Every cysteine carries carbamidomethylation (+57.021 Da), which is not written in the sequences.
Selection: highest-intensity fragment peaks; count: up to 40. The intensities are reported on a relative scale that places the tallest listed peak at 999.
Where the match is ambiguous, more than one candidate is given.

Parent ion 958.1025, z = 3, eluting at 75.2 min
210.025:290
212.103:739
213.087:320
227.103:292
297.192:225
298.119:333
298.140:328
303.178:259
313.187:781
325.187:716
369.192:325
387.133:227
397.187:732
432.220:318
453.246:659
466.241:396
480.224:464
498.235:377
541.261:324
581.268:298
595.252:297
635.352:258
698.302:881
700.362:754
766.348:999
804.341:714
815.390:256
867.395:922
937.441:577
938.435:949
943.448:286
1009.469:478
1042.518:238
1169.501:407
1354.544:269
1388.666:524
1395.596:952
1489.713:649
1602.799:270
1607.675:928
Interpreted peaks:
int PN: 212.103
int DP: 213.087
int PE: 227.103
b2: 298.119
int PNI: 325.187
a3: 369.192
int PEC: 387.133
b3: 397.187
int PNIQ: 453.246
y3: 466.241
b4-H2O: 480.224
b4: 498.235
y4: 581.268
b5-H2O: 595.252
y12^2: 698.302
y6: 766.348
y14^2: 804.341
y7: 867.395
b8: 937.441
y8: 938.435
y9: 1009.469
y10: 1169.501
y12: 1395.596
y14: 1607.675
Ranked matches:
1) [Gln->pyro-Glu]-QWVTDPNIQSLPDPECAATGQDQYR (confidence 99%)
Formula: C123H182N34O44S | Theoretical neutral mass: 2871.2770 Da | Cleavages seen: 13 of 24 | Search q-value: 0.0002 | From protein: Uncharacterized protein (PLOB_00033580, A0ABN8NZN7) | Location: 938-962 | Species: Porites lobata | Observed mass: 2871.286 Da

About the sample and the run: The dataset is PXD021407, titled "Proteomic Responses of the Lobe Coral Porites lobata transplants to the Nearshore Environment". The sample is from Porites lobata. Recorded for this sample: material: coral fragment; extract: host S9 post-mitochondrial protein fraction, tryptic digest. Proteins were proteolysed with trypsin. For these measurements the instrument was Q Exactive and fragmentation was done by HCD.